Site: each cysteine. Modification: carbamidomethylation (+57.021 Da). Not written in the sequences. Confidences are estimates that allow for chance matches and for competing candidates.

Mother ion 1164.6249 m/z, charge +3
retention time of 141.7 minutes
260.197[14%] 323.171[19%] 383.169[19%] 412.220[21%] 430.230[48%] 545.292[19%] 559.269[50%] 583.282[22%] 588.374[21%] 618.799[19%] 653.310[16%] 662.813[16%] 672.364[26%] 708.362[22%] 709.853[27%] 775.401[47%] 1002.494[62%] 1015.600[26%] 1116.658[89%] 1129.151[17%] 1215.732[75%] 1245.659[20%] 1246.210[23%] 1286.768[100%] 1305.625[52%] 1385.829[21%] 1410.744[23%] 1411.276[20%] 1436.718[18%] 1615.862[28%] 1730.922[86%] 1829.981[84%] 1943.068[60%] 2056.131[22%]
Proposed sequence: [+42.0106]-STKAELACVYASLILVDDDVAVTGEKINTILK - 0.99
Precursor mass error: +1.4 ppm | Intensity explained: 86% | Bonds covered: 18 of 31 | Protein match: Large ribosomal subunit protein P1 (RpLP1, P08570) | Residues: 2-33 | Taxon: Drosophila melanogaster | Observed mass: 3490.853 Da | Stretches of unproven order: S1-A4, A7-V9, S12-L13, G24-I27, N28-I30, L31-K32
Interpreted peaks:
260.197	y2
412.220	b4-18
430.230	b4
559.269	b5
583.282	b10^2
588.374	y5
618.799	b11^2
653.310	b12-18^2
672.364	b6
709.853	b13-18^2
775.401	b14^2
1002.494	b9
1015.600	y9
1116.658	y10
1215.732	y11
1286.768	y12
1305.625	b12-18
1385.829	y13
1410.744	y26^2
1436.718	b13
1615.862	y15
1730.922	y16
1829.981	y17
1943.068	y18
2056.131	y19

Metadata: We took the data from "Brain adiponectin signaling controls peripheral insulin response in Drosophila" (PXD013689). The sample was obtained from Drosophila melanogaster. Sample conditions: material: whole larvae lysate; extract: anti-Myc immunoprecipitation. Digestion protease: trypsin. Tandem mass spectra were obtained on Q Exactive.